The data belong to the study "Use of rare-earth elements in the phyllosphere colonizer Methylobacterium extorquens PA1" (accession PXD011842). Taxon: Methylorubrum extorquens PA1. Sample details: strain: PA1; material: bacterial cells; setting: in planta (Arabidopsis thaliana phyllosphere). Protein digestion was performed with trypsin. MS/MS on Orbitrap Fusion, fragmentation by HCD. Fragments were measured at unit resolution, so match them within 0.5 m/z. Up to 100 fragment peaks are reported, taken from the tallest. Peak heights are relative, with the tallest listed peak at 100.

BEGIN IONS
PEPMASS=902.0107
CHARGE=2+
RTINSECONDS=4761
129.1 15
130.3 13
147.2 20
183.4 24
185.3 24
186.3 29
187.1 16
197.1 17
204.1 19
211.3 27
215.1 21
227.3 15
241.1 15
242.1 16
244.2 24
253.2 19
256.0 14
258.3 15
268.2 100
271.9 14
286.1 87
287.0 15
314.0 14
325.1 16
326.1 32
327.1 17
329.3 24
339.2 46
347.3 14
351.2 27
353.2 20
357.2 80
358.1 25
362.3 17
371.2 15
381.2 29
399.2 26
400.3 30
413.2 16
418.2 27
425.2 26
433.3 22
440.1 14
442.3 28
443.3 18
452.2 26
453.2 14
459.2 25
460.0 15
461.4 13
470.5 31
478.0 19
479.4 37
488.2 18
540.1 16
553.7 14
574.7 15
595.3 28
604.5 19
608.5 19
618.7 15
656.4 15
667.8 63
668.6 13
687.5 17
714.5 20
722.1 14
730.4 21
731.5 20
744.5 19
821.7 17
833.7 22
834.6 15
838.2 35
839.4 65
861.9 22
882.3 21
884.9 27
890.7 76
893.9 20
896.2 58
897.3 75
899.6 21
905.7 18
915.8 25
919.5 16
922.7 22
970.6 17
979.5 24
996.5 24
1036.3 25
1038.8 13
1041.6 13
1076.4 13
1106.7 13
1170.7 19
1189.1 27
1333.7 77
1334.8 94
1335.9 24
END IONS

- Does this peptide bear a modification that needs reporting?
  No, there is none to report.

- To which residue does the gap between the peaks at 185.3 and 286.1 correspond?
  The spacing of 100.8 matches threonine (T), whose residue mass is 101.0.

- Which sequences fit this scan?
  1. LATLAPLSDTTTSLASLK | confident, 99%

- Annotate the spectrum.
  y1 = 147.2 | y3 = 347.3 | y4 = 418.2 | y9++ = 461.4 | y13 = 1333.7 | y13++ = 667.8 | b2 = 185.3 | b3 = 286.1 | b4 = 399.2 | b5 = 470.5 | b9 = 882.3 | y1-H2O = 129.1 | b3-H2O = 268.2 | b4-H2O = 381.2 | b5-H2O = 452.2 | a3 = 258.3 | a4 = 371.2 | a5 = 442.3

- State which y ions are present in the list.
  y1, y3, y4, y9 and y13.

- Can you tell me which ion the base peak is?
  Peak at m/z 268.2, assigned b3-H2O: the first 3 residues (LAT), charge 1+ after loss of water.